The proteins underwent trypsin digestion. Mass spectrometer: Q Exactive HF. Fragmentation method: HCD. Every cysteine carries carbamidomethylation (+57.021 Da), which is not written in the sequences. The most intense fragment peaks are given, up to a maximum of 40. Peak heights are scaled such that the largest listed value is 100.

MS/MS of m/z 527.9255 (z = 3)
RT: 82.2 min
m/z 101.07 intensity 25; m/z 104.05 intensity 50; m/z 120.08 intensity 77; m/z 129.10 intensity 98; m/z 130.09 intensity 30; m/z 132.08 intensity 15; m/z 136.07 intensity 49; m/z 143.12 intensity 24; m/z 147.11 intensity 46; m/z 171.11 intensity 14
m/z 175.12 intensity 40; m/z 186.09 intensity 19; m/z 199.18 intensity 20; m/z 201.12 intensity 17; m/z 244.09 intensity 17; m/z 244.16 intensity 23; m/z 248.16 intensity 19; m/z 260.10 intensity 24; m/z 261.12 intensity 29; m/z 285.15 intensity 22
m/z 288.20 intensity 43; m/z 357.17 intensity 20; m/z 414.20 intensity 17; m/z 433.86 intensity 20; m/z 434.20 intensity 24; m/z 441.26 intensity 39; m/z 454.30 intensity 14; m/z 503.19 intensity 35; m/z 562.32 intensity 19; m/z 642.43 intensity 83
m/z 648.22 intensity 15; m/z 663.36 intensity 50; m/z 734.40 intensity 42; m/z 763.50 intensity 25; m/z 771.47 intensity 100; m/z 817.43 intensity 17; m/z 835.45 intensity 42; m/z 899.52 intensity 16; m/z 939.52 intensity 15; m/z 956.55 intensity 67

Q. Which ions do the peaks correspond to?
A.
- y1 +K, 147.11
- y2 +T, 248.16
- y5 +NSL, 562.32
- y6 +T, 663.36
- y7 +A, 734.40
- y8 +T, 835.45
- b2 +MQ, 260.10
- b4 +NE, 503.19
- y1-H2O, 129.10
- y1-NH3, 130.09
- y8-H2O, 817.43
- internal NEL, 357.17
- imm. Q, 101.07
- imm. M, 104.05

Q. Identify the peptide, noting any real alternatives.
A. MQNELMTATNSLTK
Match confidence: 99%

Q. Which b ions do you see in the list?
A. b2 and b4.

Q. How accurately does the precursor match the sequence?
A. Taking 527.9252 as the calculated m/z, the error equals +0.5 ppm.

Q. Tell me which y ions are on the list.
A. y1, y2, y5, y6, y7 and y8.

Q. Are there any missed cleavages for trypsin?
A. None present.